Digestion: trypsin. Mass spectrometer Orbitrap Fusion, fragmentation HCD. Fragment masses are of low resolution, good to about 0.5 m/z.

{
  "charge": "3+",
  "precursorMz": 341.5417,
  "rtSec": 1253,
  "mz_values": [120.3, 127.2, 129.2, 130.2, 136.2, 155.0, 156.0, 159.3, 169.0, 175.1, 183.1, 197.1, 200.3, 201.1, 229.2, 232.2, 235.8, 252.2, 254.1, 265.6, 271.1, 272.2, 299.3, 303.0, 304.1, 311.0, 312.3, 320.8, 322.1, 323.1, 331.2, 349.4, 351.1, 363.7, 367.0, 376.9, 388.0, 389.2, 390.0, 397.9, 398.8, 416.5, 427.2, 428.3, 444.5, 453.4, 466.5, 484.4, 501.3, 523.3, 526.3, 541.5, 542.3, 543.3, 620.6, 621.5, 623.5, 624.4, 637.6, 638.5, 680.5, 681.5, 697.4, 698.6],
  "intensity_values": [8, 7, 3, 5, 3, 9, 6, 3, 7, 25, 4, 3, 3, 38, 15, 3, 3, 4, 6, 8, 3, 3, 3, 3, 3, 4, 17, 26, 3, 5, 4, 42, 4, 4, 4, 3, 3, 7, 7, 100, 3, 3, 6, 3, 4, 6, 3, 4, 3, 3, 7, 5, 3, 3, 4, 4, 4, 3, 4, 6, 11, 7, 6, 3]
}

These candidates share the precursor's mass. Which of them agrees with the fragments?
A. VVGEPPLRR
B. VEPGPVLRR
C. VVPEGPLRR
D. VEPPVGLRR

Answer: B
b and y ions matched to peaks: 6 for A, 10 for B, 6 for C and 8 for D.

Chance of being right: 0.99
Interpreted peaks: 175.1 [y1], 201.1 [a2], 229.2 [b2], 320.8 [y5^2+], 331.2 [y2], 349.4 [y6^2+], 397.9 [y7^2+], 444.5 [y3], 680.5 [y6-17], 697.4 [y6], 698.6 [y6 isotope]